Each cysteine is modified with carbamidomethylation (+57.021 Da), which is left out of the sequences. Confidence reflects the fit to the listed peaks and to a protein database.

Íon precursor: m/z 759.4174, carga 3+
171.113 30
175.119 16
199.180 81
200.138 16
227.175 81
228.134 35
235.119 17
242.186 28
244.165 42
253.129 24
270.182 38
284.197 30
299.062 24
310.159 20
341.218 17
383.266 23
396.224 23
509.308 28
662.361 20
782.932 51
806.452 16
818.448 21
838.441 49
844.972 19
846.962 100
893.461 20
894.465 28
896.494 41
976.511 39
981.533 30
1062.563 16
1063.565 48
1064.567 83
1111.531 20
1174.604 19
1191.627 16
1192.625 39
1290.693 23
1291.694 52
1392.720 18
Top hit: VALIGFPSVGKSTMLSTLTK[+226.0776]
ID confidence: 0.35
Measured neutral mass: 2275.230 Da
Peak identities:
171.113 30 b2
175.119 16 ?
199.180 81 ?
200.138 16 ?
227.175 81 ?
228.134 35 ?
235.119 17 ?
242.186 28 ?
244.165 42 ?
253.129 24 ?
270.182 38 ?
284.197 30 b3
299.062 24 ?
310.159 20 ?
341.218 17 ?
383.266 23 ?
396.224 23 ?
509.308 28 ?
662.361 20 ?
782.932 51 ?
806.452 16 ?
818.448 21 ?
838.441 49 y14^2
844.972 19 ?
846.962 100 ?
893.461 20 ?
894.465 28 ?
896.494 41 ?
976.511 39 ?
981.533 30 ?
1062.563 16 ?
1063.565 48 ?
1064.567 83 ?
1111.531 20 ?
1174.604 19 ?
1191.627 16 ?
1192.625 39 ?
1290.693 23 ?
1291.694 52 ?
1392.720 18 y11

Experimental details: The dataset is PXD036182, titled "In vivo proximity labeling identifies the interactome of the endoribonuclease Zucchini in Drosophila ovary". Derived from Drosophila melanogaster. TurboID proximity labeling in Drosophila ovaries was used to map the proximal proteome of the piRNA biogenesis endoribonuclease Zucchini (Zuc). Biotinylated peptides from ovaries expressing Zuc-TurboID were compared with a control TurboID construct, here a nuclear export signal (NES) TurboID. The sample: material: ovary; genotype: transgenic Zucchini-TurboID; treatment: bait: Zucchini-TurboID; extract: streptavidin-enriched biotinylated peptides. Enzymatic digestion was performed using trypsin. Instrument used: Orbitrap Eclipse. Fragmentation used: HCD.